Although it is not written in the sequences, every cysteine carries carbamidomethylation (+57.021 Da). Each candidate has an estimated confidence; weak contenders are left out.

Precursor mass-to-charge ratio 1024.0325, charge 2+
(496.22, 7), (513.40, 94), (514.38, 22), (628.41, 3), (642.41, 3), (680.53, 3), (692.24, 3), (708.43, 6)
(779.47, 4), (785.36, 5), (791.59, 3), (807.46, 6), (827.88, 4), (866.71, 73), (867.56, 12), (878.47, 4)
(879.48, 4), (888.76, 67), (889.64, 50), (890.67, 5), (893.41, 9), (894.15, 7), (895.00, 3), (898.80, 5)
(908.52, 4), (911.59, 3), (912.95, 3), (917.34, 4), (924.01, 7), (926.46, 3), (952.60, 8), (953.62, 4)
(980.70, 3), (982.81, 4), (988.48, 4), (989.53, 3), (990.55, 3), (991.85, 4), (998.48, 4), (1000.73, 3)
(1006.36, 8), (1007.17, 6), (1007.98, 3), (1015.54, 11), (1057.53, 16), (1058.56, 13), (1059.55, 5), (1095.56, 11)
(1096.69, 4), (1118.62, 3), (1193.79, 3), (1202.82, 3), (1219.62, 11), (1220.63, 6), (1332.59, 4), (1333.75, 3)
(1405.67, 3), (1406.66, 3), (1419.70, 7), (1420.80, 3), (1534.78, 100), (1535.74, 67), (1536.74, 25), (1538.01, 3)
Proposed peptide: SLDLGRGPGVPSGPEDPLQR
Chance of being right: 0.99
Competing matches: none
Chemical formula: C87H143N27O30
Error: +0.5 ppm
Bond coverage: 9 of 19
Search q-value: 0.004
Organism: Equus caballus
Observed mass: 2046.050 Da
Residues the ladder does not order: S1-L2, L4-R6, G7-V10, P14-E15, P17-R20
Annotated peaks: b16 at 1534.78 | y4 at 513.40 | y17^2 at 866.71 | b16+i at 1535.74 | y4+i at 514.38 | y10 at 1095.56 | y8-18 at 893.41 | b10 at 952.60 | b15 at 1419.70 | y4-17 at 496.22 | y18^2 at 924.01 | y10+i at 1096.69 | b8-17 at 779.47 | b10+i at 953.62 | y9 at 998.48 | b6 at 642.41 | y5 at 628.41 | y14+i at 1406.66 | b15+i at 1420.80 | y14 at 1405.67 | b13 at 1193.79 | b12-18 at 1118.62 | y8 at 911.59

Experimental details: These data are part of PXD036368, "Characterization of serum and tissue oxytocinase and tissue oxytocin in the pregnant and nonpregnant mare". This one is from Equus caballus. Cleaved with trypsin. Analysis was carried out on Orbitrap Fusion. The fragment scans are low resolution (about ±0.5 m/z).